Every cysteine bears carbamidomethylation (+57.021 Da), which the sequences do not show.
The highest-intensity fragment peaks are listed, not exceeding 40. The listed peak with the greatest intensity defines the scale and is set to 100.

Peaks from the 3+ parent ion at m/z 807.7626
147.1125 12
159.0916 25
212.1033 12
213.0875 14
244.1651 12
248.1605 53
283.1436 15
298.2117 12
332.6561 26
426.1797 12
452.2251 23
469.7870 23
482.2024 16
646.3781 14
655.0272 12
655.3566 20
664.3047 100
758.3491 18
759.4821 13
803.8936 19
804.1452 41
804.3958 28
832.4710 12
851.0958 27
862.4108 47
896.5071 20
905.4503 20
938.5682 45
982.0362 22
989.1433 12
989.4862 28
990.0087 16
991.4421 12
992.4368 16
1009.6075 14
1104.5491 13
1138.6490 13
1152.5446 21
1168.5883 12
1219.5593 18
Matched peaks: 147.1125 is y1, 244.1651 is y2, 426.1797 is b4-H2O, 469.7870 is y9++, 758.3491 is b8, 832.4710 is y16++, 896.5071 is y18++, 938.5682 is y9, 1009.6075 is y10, 1138.6490 is y11, 1152.5446 is b12-H2O
Rank 1: CPSVSVGAPDLSLEAPEGGIKLPK - strong, 90%
Modifications: only the fixed ones; Chemical formula: C106H177N27O35S; Monoisotopic mass: 2420.2621 Da; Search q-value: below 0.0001; Source protein: AHNAK nucleoprotein (AHNAK, A0A3Q1NE82); Residues: 5124-5147

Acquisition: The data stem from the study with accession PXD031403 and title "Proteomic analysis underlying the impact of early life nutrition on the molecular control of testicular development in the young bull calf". The biological material was derived from Bos taurus. Conditions of this sample: material: testes parenchyma. The protease used was trypsin. Run on Q Exactive, fragmented with HCD.